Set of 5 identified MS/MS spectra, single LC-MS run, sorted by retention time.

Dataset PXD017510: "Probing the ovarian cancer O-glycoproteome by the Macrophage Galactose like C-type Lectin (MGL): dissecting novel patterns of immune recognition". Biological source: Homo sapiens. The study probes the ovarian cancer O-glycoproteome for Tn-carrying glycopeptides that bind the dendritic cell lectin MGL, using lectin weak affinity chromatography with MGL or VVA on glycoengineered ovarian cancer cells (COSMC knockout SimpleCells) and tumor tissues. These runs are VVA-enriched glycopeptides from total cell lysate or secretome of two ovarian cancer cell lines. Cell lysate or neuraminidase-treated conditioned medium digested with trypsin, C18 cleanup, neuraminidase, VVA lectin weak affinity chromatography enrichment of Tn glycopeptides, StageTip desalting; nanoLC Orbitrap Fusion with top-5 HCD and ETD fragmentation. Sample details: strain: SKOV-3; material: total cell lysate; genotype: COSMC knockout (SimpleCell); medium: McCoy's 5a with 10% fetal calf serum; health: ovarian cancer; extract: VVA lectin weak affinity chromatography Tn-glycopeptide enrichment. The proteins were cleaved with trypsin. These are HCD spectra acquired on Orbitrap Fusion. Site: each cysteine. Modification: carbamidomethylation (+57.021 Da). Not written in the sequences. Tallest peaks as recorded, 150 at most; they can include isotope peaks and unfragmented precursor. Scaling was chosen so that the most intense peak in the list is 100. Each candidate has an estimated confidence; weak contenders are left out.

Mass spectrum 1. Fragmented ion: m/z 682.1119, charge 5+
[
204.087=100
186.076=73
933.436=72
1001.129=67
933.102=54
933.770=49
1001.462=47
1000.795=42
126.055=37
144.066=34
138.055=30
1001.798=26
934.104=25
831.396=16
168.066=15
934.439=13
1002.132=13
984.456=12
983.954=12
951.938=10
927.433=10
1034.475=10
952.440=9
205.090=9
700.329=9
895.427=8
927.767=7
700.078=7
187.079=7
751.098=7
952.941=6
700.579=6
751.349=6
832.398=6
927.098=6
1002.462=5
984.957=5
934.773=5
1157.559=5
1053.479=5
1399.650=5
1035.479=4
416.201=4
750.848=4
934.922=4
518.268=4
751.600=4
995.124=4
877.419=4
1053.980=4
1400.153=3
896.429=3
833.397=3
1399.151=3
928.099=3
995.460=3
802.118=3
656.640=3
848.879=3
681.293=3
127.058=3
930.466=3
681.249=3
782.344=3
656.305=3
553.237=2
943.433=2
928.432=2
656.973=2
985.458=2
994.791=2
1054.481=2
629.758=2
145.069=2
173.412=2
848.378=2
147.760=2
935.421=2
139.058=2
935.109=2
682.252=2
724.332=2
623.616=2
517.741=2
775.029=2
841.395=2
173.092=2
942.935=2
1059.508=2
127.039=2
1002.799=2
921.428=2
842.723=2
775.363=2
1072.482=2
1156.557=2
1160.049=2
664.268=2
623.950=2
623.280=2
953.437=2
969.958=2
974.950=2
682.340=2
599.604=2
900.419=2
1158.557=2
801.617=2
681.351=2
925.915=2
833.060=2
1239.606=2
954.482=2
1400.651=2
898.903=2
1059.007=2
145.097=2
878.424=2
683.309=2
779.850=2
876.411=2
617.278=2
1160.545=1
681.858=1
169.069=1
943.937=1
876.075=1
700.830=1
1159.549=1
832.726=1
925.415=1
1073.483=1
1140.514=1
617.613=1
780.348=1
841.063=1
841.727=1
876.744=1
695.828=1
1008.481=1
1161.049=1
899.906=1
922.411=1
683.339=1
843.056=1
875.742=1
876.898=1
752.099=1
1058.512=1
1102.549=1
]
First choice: TAEGGHQTIPGHEQDHTAVPTDQTGGR plus O-linked sugar of composition HexNAc3 (+609.238 Da), site not determined, 90%
Matched peaks: y5 (518.268) | y8 (831.396) | y8 2+ (416.201) | y9 (930.466) | y11 (1102.549) | y12 (1239.606) | y18 2+ (951.938) | y19 2+ (1008.481) | y25 3+ (875.742) | b2 (173.092) | b6 (553.237) | b8 (782.344) | b9 (895.427) | b15 2+ (779.850) | b16 2+ (848.378) | b17 2+ (898.903) | b17 3+ (599.604) | b18 3+ (623.280) | b19 2+ (983.954) | b19 3+ (656.305) | b22 2+ (1140.514) | y18-H2O 2+ (942.935) | y18-NH3 2+ (943.433) | b7-NH3 (664.268) | b9-H2O (877.419) | b18-H2O 2+ (925.415) | b19-H2O 2+ (974.950) | a2 (145.097) | HexNAc fragment oxonium (138.055) | HexNAc fragment oxonium (144.066) | HexNAc-2H2O oxonium (168.066) | HexNAc-H2O oxonium (186.076) | HexNAc oxonium (204.087) | Y0 4+ (700.078) | Y1 4+ (750.848) | Y0 3+ (933.102) | Y1 3+ (1000.795) | Y0 2+ (1399.151) | HexNAc fragment oxonium 13C (139.058) | HexNAc fragment oxonium 13C (145.069) | HexNAc-2H2O oxonium 13C (169.069) | HexNAc-H2O oxonium 13C (187.079) | HexNAc oxonium 13C (205.090) | b18 3+ 13C (623.616) | b18 3+ 13C2 (623.950) | b19 3+ 13C (656.640) | b19 3+ 13C2 (656.973) | Y0 4+ 13C (700.329) | Y0 4+ 13C2 (700.579) | Y0 4+ 13C3 (700.830) | Y1 4+ 13C (751.098) | Y1 4+ 13C2 (751.349) | Y1 4+ 13C3 (751.600) | b15 2+ 13C (780.348) | y8 13C (832.398) | y8 13C2 (833.397) | b16 2+ 13C (848.879) | y25 3+ 13C (876.075) | y25 3+ 13C2 (876.411) | y25 3+ 13C3 (876.744) | b9-H2O 13C (878.424) | b9 13C (896.429) | b18-H2O 2+ 13C (925.915) | Y0 3+ 13C (933.436) | Y0 3+ 13C2 (933.770) | Y0 3+ 13C3 (934.104) | y18-NH3 2+ 13C (943.937) | y18 2+ 13C (952.440) | y18 2+ 13C2 (952.941) | y18 2+ 13C3 (953.437) | b19 2+ 13C (984.456) | b19 2+ 13C2 (984.957) | b19 2+ 13C3 (985.458) | Y1 3+ 13C (1001.129) | Y1 3+ 13C2 (1001.462) | Y1 3+ 13C3 (1001.798) | Y0 2+ 13C (1399.650) | Y0 2+ 13C2 (1400.153) | Y0 2+ 13C3 (1400.651)

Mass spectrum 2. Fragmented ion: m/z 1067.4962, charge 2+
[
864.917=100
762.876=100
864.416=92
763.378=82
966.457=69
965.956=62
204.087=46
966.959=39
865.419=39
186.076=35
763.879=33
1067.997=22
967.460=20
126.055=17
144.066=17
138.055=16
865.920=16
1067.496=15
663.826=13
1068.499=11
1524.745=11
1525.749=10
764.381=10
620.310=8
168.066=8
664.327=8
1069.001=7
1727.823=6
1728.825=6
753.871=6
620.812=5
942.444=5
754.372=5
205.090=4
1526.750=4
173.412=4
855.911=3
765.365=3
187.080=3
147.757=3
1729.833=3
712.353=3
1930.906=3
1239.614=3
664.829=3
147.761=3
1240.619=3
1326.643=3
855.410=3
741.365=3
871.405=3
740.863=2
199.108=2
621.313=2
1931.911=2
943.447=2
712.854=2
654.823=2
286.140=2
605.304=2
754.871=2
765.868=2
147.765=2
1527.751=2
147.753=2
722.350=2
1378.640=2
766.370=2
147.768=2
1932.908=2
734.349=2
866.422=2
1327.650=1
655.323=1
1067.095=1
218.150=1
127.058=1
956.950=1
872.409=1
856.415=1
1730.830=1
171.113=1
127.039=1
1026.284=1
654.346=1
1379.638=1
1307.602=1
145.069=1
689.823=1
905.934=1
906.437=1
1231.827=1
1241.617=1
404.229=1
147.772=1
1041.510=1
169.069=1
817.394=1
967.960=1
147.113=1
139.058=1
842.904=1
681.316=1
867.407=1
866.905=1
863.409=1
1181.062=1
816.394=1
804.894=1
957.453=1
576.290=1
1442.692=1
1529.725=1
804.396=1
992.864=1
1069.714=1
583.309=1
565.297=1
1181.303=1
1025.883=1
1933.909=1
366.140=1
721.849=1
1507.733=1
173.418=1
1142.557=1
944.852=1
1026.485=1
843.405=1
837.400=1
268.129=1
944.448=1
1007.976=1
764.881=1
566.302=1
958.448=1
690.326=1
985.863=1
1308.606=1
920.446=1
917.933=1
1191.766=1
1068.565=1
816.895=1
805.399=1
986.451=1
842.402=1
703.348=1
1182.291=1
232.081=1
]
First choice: TPSPTVAHESNWAK and O-linked sugar of composition HexNAc3 (+609.238 Da), position not fixed by the fragments, 90%
Matched peaks: y2 (218.150) | y5 (605.304) | y6 (734.349) | y7 (871.405) | y8 (942.444) | y11 (1239.614) | y11 2+ (620.310) | y12 (1326.643) | y12 2+ (663.826) | y13 2+ (712.353) | b2 (199.108) | b3 (286.140) | b7 (654.346) | b12 (1307.602) | b13 (1378.640) | b13 2+ (689.823) | y12-H2O 2+ (654.823) | a2 (171.113) | HexNAc fragment oxonium (138.055) | HexNAc fragment oxonium (144.066) | HexNAc-2H2O oxonium (168.066) | HexNAc-H2O oxonium (186.076) | HexNAc oxonium (204.087) | Y0 2+ (762.876) | Y1 2+ (864.416) | Y0 (1524.745) | Y1 (1727.823) | parent 2+ (1067.496) | HexNAc fragment oxonium 13C (139.058) | HexNAc fragment oxonium 13C (145.069) | HexNAc-2H2O oxonium 13C (169.069) | HexNAc-H2O oxonium 13C (187.080) | HexNAc oxonium 13C (205.090) | y11 2+ 13C (620.812) | y11 2+ 13C2 (621.313) | y12-H2O 2+ 13C (655.323) | y12 2+ 13C (664.327) | y12 2+ 13C2 (664.829) | b13 2+ 13C (690.326) | y13 2+ 13C (712.854) | Y0 2+ 13C (763.378) | Y0 2+ 13C2 (763.879) | Y0 2+ 13C3 (764.381) | Y1 2+ 13C (864.917) | Y1 2+ 13C2 (865.419) | Y1 2+ 13C3 (865.920) | y7 13C (872.409) | y8 13C (943.447) | y8 13C2 (944.448) | parent 2+ 13C (1067.997) | parent 2+ 13C2 (1068.499) | parent 2+ 13C3 (1069.001) | y11 13C (1240.619) | y11 13C2 (1241.617) | b12 13C (1308.606) | y12 13C (1327.650) | b13 13C (1379.638) | Y0 13C (1525.749) | Y0 13C2 (1526.750) | Y0 13C3 (1527.751) | Y1 13C (1728.825) | Y1 13C2 (1729.833) | Y1 13C3 (1730.830)

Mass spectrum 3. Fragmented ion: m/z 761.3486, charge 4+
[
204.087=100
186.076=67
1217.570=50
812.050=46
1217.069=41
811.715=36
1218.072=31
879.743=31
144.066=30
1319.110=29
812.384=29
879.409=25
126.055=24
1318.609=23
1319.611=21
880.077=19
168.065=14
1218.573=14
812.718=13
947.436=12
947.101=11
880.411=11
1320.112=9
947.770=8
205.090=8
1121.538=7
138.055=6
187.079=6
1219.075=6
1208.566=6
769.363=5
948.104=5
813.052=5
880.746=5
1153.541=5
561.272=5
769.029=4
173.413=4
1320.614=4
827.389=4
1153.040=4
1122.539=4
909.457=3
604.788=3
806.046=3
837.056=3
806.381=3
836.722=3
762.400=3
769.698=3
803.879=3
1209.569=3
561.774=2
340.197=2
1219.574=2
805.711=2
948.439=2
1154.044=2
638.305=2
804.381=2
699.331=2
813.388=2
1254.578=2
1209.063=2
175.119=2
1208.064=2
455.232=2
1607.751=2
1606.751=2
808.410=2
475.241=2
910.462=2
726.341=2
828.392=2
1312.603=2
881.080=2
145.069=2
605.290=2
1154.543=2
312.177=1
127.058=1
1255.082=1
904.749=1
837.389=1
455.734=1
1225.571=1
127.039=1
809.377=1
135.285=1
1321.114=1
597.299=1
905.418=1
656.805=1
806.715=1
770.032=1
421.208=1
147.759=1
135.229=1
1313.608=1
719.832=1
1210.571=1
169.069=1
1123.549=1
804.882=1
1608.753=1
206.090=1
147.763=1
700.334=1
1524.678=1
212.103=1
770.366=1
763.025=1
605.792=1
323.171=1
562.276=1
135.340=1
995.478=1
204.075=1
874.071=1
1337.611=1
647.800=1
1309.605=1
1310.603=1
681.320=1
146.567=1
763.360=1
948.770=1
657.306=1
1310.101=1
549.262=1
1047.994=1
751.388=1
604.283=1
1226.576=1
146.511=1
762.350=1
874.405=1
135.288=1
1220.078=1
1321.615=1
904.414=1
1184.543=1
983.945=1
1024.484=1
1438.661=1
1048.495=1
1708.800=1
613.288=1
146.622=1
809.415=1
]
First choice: GAPNKEETPATESPDTGLYYHR + O-linked sugar of composition HexNAc3 (+609.238 Da) (site open), 90%
Matched peaks: y1 (175.119) | y2 (312.177) | y3 (475.241) | y4 (638.305) | y6 (808.410) | y7 (909.457) | y7 2+ (455.232) | y9 (1121.538) | y9 2+ (561.272) | y10 (1208.566) | y10 2+ (604.788) | y14 (1606.751) | y14 2+ (803.879) | y20 2+ (1153.040) | y20 3+ (769.029) | b6 (597.299) | b7 (726.341) | b8 (827.389) | b12 (1225.571) | b13 (1312.603) | b13 2+ (656.805) | b8-H2O (809.377) | HexNAc fragment oxonium (138.055) | HexNAc fragment oxonium (144.066) | HexNAc-2H2O oxonium (168.065) | HexNAc-H2O oxonium (186.076) | HexNAc oxonium (204.087) | Y0 3+ (811.715) | Y1 3+ (879.409) | Y0 2+ (1217.069) | Y1 2+ (1318.609) | PN internal (212.103) | PNK internal (340.197) | PNKEET internal (699.331) | HexNAc fragment oxonium 13C (145.069) | HexNAc-2H2O oxonium 13C (169.069) | HexNAc-H2O oxonium 13C (187.079) | HexNAc oxonium 13C (205.090) | y7 2+ 13C (455.734) | y9 2+ 13C (561.774) | y9 2+ 13C2 (562.276) | y10 2+ 13C (605.290) | y10 2+ 13C2 (605.792) | b13 2+ 13C (657.306) | PNKEET internal 13C (700.334) | y20 3+ 13C (769.363) | y20 3+ 13C2 (769.698) | y20 3+ 13C3 (770.032) | y14 2+ 13C (804.381) | y14 2+ 13C2 (804.882) | y6 13C (809.415) | Y0 3+ 13C (812.050) | Y0 3+ 13C2 (812.384) | Y0 3+ 13C3 (812.718) | b8 13C (828.392) | Y1 3+ 13C (879.743) | Y1 3+ 13C2 (880.077) | Y1 3+ 13C3 (880.411) | y7 13C (910.462) | y9 13C (1122.539) | y9 13C2 (1123.549) | y20 2+ 13C (1153.541) | y20 2+ 13C2 (1154.044) | y20 2+ 13C3 (1154.543) | y10 13C (1209.569) | y10 13C2 (1210.571) | Y0 2+ 13C (1217.570) | Y0 2+ 13C2 (1218.072) | Y0 2+ 13C3 (1218.573) | b12 13C (1226.576) | b13 13C (1313.608) | Y1 2+ 13C (1319.110) | Y1 2+ 13C2 (1319.611) | Y1 2+ 13C3 (1320.112) | y14 13C (1607.751) | y14 13C2 (1608.753)

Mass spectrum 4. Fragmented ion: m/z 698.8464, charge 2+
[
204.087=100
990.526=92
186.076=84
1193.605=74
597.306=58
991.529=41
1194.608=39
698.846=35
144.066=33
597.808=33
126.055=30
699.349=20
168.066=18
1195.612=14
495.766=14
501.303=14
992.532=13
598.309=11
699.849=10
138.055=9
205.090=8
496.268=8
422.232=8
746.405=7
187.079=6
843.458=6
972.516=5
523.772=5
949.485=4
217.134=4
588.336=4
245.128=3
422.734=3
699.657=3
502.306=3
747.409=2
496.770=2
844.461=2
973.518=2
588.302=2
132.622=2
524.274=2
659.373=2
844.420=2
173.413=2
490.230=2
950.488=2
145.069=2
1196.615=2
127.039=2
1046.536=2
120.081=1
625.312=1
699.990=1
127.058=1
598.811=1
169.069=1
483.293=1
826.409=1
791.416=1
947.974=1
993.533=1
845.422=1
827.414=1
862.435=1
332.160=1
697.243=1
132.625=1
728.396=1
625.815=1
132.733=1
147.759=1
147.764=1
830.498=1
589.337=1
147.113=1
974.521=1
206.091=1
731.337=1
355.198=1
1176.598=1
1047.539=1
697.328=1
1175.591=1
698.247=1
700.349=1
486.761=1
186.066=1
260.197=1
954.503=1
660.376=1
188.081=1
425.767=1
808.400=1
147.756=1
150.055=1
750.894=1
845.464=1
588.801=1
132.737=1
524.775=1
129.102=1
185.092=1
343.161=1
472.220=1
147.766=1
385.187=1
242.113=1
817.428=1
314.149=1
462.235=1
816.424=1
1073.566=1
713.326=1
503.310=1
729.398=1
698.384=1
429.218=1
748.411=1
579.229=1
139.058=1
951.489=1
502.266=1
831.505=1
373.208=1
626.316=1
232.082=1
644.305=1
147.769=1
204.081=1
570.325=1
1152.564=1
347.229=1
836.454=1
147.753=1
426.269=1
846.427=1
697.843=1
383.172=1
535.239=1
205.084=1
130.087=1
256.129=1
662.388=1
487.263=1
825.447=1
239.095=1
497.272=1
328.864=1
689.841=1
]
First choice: FPSASPGSLK with O-linked sugar of composition HexNAc2 (+406.159 Da); the site is not settled, 90%
Matched peaks: y5 (501.303) | y6 (588.336) | y7 (659.373) | y8 (746.405) | y9 (843.458) | y9 2+ (422.232) | b2 (245.128) | b3 (332.160) | b5 (490.230) | b9 (844.420) | y1-H2O (129.102) | y5-H2O (483.293) | b9-H2O (826.409) | a2 (217.134) | a5 (462.235) | a9 (816.424) | HexNAc fragment oxonium (138.055) | HexNAc fragment oxonium (144.066) | HexNAc-2H2O oxonium (168.066) | HexNAc-H2O oxonium (186.076) | HexNAc oxonium (204.087) | Y0 2+ (495.766) | Y1 2+ (597.306) | Y0 (990.526) | Y1 (1193.605) | parent 2+ (698.846) | PS internal (185.092) | SPG internal (242.113) | PSA internal (256.129) | PSAS internal (343.161) | PGSL internal (355.198) | immonium F (120.081) | HexNAc fragment oxonium 13C (139.058) | HexNAc fragment oxonium 13C (145.069) | HexNAc-2H2O oxonium 13C (169.069) | HexNAc-H2O oxonium 13C (187.079) | HexNAc-H2O oxonium 13C2 (188.081) | HexNAc oxonium 13C (205.090) | HexNAc oxonium 13C2 (206.091) | y9 2+ 13C (422.734) | Y0 2+ 13C (496.268) | Y0 2+ 13C2 (496.770) | Y0 2+ 13C3 (497.272) | y5 13C (502.306) | y5 13C2 (503.310) | y6 13C (589.337) | Y1 2+ 13C (597.808) | Y1 2+ 13C2 (598.309) | Y1 2+ 13C3 (598.811) | y7 13C (660.376) | parent 2+ 13C (699.349) | parent 2+ 13C2 (699.849) | parent 2+ 13C3 (700.349) | y8 13C (747.409) | y8 13C2 (748.411) | a9 13C (817.428) | b9-H2O 13C (827.414) | y9 13C (844.461) | b9 13C (845.422) | y9 13C2 (845.464) | b9 13C2 (846.427) | Y0 13C (991.529) | Y0 13C2 (992.532) | Y0 13C3 (993.533) | Y1 13C (1194.608) | Y1 13C2 (1195.612) | Y1 13C3 (1196.615)

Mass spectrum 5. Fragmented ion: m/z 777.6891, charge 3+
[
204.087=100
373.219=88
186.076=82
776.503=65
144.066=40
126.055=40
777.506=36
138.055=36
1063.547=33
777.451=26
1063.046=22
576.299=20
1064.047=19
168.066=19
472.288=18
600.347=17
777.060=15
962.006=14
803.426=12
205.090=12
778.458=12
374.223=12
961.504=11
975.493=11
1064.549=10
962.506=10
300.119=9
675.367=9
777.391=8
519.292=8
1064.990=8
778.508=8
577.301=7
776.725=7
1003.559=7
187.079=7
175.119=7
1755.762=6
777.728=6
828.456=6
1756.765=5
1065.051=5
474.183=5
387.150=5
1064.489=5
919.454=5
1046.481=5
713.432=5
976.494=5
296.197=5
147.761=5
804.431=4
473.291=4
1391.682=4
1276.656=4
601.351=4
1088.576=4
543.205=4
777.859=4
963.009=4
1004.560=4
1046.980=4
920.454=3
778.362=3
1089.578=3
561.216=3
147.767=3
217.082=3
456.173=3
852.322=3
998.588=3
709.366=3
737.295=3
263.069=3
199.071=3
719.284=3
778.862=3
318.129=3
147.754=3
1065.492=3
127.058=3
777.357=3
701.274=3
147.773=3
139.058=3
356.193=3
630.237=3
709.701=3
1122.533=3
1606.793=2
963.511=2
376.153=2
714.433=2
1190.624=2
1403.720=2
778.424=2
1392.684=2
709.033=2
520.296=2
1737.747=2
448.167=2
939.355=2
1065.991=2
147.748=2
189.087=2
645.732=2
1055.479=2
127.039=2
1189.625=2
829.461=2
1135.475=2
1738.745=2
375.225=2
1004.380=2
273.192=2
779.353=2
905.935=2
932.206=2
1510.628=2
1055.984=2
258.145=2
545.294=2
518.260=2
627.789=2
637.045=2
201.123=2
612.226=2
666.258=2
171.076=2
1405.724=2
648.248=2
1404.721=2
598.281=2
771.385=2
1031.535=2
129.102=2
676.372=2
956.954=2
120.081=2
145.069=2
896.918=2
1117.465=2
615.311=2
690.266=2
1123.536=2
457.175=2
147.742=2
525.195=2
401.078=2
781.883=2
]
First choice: DTTSSSSADSTIM(ox)DIQVPTR and O-linked sugar of composition HexNAc1 (+203.079 Da), position not fixed by the fragments, 90%
Matched peaks: y1 (175.119) | y3 (373.219) | y4 (472.288) | y5 (600.347) | y6 (713.432) | y7 (828.456) | y8 (975.493) | y9 (1088.576) | y10 (1189.625) | y11 (1276.656) | y12 (1391.682) | y17 2+ (905.935) | b2 (217.082) | b3 (318.129) | b7 (666.258) | b8 (737.295) | b9 (852.322) | b10 (939.355) | b17 (1755.762) | y3-NH3 (356.193) | y17-H2O 2+ (896.918) | b2-H2O (199.071) | b3-H2O (300.119) | b4-H2O (387.150) | b5-H2O (474.183) | b6-H2O (561.216) | b7-H2O (648.248) | b8-H2O (719.284) | b12-H2O (1135.475) | b15-H2O (1510.628) | b17-H2O (1737.747) | a2 (189.087) | HexNAc fragment oxonium (138.055) | HexNAc fragment oxonium (144.066) | HexNAc-2H2O oxonium (168.066) | HexNAc-H2O oxonium (186.076) | HexNAc oxonium (204.087) | Y0 2+ (1064.489) | M(ox)D internal (263.069) | IM(ox)D internal (376.153) | HexNAc fragment oxonium 13C (139.058) | HexNAc fragment oxonium 13C (145.069) | HexNAc-H2O oxonium 13C (187.079) | HexNAc oxonium 13C (205.090) | y3 13C (374.223) | y3 13C2 (375.225) | y4 13C (473.291) | y5 13C (601.351) | y6 13C (714.433) | y7 13C (829.461) | y8 13C (976.494) | Y0 2+ 13C (1064.990) | Y0 2+ 13C2 (1065.492) | Y0 2+ 13C3 (1065.991) | y9 13C (1089.578) | y10 13C (1190.624) | y12 13C (1392.684) | b17-H2O 13C (1738.745) | b17 13C (1756.765)